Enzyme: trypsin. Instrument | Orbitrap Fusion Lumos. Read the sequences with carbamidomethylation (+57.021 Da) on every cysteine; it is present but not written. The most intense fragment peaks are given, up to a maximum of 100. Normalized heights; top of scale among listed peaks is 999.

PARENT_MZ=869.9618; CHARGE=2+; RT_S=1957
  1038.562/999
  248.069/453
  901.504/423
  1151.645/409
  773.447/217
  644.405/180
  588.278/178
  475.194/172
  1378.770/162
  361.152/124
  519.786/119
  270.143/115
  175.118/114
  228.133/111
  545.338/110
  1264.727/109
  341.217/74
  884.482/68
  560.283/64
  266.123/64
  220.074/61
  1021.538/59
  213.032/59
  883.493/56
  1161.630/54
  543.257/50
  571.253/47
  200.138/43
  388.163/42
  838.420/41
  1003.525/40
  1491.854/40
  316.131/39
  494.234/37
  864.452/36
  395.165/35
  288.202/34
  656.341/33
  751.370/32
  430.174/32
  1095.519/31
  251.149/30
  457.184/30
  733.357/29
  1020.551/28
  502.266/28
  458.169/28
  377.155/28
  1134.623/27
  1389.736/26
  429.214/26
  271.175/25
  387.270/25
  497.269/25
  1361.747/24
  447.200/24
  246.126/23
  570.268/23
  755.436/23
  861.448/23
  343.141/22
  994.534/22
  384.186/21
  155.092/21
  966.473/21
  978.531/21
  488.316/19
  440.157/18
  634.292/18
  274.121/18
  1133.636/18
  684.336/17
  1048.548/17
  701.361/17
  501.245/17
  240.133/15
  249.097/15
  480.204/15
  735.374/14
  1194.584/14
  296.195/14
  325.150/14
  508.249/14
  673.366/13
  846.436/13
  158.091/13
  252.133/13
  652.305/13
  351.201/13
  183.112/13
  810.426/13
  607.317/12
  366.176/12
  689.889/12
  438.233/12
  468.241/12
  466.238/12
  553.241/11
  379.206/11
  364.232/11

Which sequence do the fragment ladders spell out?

Precursor m/z 869.9618, charge 2+, neutral mass 1737.909 Da.

The y-ion series, read from the C-terminus, with a start of 19.018 (water plus a proton):
y1 175.118: +156.100 = R
y2 288.202: +113.084 = L/I
y3 387.270: +99.068 = V
y4 488.316: +101.046 = T
y5 545.338: +57.022 = G
y6 644.405: +99.067 = V
y7 773.447: +129.042 = E
y8 901.504: +128.057 = Q
y9 1038.562: +137.058 = H
y10 1151.645: +113.083 = L/I
y11 1264.727: +113.082 = L/I
y12 1378.770: +114.043 = N
y13 1491.854: +113.084 = L/I
Between the last y ion and the whole peptide (MH+): 247.06 = possibly C(+57.02) + S (order not shown)

Stepping through the b ions from the N-terminus, beginning from a proton (1.007):
b2 248.069: +247.062 = possibly C(+57.02) + S (order not shown)
b3 361.152: +113.083 = L/I
b4 475.194: +114.042 = N
b5 588.278: +113.084 = L/I
b6 701.361: +113.083 = L/I
b7 838.420: +137.059 = H
b8 966.473: +128.053 = Q
b9 1095.519: +129.046 = E
b10 1194.584: +99.065 = V

Result: {247.062}LNLLHQEVGTVLR, incomplete where a mass is shown. Any L could be I.

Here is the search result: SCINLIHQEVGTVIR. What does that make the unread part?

SC(+57.02) accounts for the 247.062 gap (calc. 247.063).
The whole peptide comes to 1737.920 Da, against 1737.909 measured.

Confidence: 0.99
Peaks accounted for: {"y9": 1038.56, "b2": 248.07, "y8": 901.50, "y10": 1151.65, "y7": 773.45, "y6": 644.41, "b5": 588.28, "b4": 475.19, "y12": 1378.77, "b3": 361.15, "y9^2": 519.79, "y1": 175.12, "internal IN": 228.13, "y5": 545.34, "y11": 1264.73, "internal INL": 341.22, "y8-NH3": 884.48, "a5": 560.28, "internal HQ": 266.12, "a2": 220.07, "y9-NH3": 1021.54, "y8-H2O": 883.49, "b5-NH3": 571.25, "internal IN-CO": 200.14, "internal CIN": 388.16, "b7": 838.42, "y13": 1491.85, "internal HQEV": 494.23, "internal HQE": 395.17, "y2": 288.20, "b9": 1095.52, "internal IH": 251.15, "b4-H2O": 457.18, "y9-H2O": 1020.55, "b4-NH3": 458.17, "internal HQE-H2O": 377.16, "y10-NH3": 1134.62, "y2-NH3": 271.18, "y3": 387.27, "y12-NH3": 1361.75, "a4": 447.20, "internal CI-CO": 246.13, "b5-H2O": 570.27, "y7-H2O": 755.44, "precursor-NH3^2": 861.45, "b3-H2O": 343.14, "b8": 966.47, "y4": 488.32, "internal CI": 274.12, "y10-H2O": 1133.64, "b6-NH3": 684.34, "b6": 701.36, "internal CINL": 501.25, "b10": 1194.58, "internal IHQE": 508.25, "a6": 673.37, "y1-NH3": 158.09, "a7": 810.43, "y12^2": 689.89, "internal IHQ": 379.21, "internal LIH": 364.23}